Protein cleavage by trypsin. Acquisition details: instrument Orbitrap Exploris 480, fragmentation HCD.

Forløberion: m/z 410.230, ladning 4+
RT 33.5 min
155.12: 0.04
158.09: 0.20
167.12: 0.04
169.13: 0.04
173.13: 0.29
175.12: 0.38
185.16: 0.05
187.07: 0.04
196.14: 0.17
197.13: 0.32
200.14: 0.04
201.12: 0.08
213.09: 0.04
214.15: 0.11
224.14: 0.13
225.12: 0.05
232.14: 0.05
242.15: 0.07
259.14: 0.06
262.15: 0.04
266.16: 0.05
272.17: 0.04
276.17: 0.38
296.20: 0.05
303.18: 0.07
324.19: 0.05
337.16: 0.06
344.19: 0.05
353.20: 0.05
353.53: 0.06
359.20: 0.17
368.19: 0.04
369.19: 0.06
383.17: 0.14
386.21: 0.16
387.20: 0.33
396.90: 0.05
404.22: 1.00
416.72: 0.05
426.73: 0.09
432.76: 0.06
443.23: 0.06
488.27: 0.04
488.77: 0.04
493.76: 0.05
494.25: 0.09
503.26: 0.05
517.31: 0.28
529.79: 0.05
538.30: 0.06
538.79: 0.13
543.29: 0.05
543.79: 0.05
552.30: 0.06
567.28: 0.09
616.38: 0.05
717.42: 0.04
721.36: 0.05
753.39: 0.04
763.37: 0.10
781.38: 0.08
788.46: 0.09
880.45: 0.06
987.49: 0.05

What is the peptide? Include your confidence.
#1 QLVEDHKATVIQTR (99%)

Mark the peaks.
404.22 = y3, 276.17 = y2, 175.12 = y1, 387.20 = y3-NH3, 173.13 = int. TV-CO, 517.31 = y4, 158.09 = y1-NH3, 386.21 = y3-H2O, 224.14 = b2-H2O, 214.15 = a2, 567.28 = b5-H2O, 788.46 = y7, 201.12 = int. TV, 242.15 = b2, 552.30 = b10-H2O^2, 259.14 = y2-NH3, 616.38 = y5, 225.12 = b2-NH3, 324.19 = b3-NH3, 266.16 = int. HK, 416.72 = b7-H2O^2, 717.42 = y6, 200.14 = int. KA

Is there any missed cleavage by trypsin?
1, after K7.

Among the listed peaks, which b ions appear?
b2.